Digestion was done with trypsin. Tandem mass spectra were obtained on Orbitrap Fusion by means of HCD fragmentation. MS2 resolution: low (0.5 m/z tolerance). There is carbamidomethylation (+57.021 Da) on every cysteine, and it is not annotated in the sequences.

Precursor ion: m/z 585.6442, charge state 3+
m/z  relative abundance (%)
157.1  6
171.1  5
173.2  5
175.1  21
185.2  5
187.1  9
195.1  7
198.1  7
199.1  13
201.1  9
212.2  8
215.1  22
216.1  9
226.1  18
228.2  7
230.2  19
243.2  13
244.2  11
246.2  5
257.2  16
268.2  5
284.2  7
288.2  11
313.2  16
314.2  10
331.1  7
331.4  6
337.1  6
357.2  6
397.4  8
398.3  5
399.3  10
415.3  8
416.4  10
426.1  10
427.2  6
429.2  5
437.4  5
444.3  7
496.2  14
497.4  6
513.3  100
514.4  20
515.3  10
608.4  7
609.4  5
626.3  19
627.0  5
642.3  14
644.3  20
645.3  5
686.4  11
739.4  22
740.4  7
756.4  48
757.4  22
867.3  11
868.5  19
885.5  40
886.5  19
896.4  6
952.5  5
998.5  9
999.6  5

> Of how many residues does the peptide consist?
15 residues long.

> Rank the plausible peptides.
* TQTIAEILENEPQLR: 99%

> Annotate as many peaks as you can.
{"y1-H2O": 157.1, "y1": 175.1, "b2-H2O": 212.2, "b2": 230.2, "y4^2": 257.2, "y2": 288.2, "b3": 331.1, "y3-NH3": 399.3, "y3": 416.4, "b4": 444.3, "y4": 513.3, "y4 13C": 514.4, "b6-H2O": 626.3, "y5": 642.3, "b6": 644.3, "b6 13C": 645.3, "y6-NH3 or b7-H2O": 739.4, "y6": 756.4, "y7": 885.5, "y7 13C": 886.5, "y8": 998.5, "b9": 999.6}

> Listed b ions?
b2, b3, b4, b6 and b9.